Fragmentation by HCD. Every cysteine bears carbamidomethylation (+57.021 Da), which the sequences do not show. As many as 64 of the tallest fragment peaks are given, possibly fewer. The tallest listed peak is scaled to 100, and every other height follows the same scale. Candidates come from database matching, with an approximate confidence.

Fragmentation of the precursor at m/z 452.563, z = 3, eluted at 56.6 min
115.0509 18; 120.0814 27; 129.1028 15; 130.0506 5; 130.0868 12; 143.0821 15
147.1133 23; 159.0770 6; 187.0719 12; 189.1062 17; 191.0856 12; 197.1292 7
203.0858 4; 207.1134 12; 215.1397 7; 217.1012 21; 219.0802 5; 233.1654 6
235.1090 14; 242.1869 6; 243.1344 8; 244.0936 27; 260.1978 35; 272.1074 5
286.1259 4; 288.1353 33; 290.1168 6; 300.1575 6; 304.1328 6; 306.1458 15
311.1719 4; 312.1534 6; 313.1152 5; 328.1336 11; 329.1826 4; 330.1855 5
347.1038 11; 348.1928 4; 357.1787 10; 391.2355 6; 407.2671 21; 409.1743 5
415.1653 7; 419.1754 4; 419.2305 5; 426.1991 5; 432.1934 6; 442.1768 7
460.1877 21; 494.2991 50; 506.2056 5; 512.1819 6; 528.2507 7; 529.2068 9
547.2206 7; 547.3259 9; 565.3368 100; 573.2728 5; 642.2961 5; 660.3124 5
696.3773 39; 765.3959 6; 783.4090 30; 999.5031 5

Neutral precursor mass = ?
1354.667 Da; that is (m/z − 1.00728) times 3.

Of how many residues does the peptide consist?
12 residues in total.

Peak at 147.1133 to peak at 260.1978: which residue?
The distance between the peaks is 113.0845, which fits the residue mass of leucine or isoleucine (L/I), 113.0841.

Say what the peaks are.
147.1133,y1 +K
260.1978,y2 +L
407.2671,y3 +F
494.2991,y4 +S
565.3368,y5 +A
696.3773,y6 +M
783.4090,y7 +S
187.0719,b2 +GE
300.1575,b3 +L
460.1877,b4 +C
573.2728,b5 +L
129.1028,y1-H2O
130.0868,y1-NH3
242.1869,y2-H2O
547.3259,y5-H2O
765.3959,y7-H2O
442.1768,b4-H2O
642.2961,b6-H2O
159.0770,a2
432.1934,a4
191.0856,internal-SM-CO
203.0858,internal-MA
207.1134,internal-SF-CO
215.1397,internal-EL-CO
219.0802,internal-SM
235.1090,internal-SF
243.1344,internal-EL
272.1074,internal-SMA-H2O
288.1353,internal-ASF-H2O
290.1168,internal-SMA
306.1458,internal-ASF
348.1928,internal-SFL
419.2305,internal-ASFL
120.0814,imm. F

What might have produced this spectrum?
GELCLSMASFLK
Posterior probability: 99%